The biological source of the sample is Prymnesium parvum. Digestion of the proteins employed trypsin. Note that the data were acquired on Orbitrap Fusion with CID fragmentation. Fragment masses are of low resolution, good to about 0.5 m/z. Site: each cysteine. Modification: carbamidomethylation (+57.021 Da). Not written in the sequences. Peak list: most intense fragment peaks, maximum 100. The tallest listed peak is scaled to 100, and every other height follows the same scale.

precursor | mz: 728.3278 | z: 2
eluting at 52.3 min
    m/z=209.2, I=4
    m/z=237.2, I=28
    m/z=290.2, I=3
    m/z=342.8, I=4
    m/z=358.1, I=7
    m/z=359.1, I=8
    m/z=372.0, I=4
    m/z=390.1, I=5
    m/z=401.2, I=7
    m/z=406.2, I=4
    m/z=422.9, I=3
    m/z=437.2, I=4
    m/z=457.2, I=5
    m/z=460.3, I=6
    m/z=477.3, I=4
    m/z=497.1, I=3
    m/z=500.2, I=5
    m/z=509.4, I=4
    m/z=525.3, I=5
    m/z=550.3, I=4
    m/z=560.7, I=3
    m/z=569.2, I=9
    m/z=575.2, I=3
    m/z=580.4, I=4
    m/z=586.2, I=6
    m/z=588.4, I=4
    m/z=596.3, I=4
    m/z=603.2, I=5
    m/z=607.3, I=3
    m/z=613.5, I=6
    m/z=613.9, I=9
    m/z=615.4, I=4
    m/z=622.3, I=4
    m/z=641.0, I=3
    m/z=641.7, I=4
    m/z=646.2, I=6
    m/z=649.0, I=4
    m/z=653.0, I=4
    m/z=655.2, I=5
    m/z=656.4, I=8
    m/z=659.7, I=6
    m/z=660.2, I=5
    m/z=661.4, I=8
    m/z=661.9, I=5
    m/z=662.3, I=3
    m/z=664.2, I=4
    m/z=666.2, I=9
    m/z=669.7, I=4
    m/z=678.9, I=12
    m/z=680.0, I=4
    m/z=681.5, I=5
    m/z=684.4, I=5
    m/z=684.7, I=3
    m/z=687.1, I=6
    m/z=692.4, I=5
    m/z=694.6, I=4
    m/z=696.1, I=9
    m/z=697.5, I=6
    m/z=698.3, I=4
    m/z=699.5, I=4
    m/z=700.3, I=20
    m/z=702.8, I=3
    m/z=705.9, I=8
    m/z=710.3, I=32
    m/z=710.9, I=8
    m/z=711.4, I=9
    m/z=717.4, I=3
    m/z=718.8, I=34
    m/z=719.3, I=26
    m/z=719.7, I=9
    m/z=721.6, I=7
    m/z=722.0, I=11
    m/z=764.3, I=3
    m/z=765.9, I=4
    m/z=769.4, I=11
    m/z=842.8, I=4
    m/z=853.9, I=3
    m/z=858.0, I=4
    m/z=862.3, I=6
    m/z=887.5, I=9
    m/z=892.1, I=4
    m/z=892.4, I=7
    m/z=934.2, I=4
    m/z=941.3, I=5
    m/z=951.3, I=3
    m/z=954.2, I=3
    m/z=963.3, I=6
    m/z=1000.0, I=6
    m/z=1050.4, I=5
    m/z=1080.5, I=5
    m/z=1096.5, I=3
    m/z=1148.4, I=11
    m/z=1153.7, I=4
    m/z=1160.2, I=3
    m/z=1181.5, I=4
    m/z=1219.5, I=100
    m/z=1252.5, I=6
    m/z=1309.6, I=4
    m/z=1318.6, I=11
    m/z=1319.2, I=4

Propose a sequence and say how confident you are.
* HVAESYAEYMAGK 99%

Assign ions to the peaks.
1219.5 (y11), 237.2 (b2), 719.3 (precursor-H2O++), 769.4 (y7), 1318.6 (y12), 1148.4 (y10), 887.5 (b8), 569.2 (y5), 1252.5 (b11), 1050.4 (b9), 209.2 (a2), 1181.5 (b10), 437.2 (b4), 406.2 (y4), 1309.6 (b12), 290.2 (b3-H2O)

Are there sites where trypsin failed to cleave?
Count: 0.

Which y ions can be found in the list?
y4, y5, y7, y10, y11 and y12.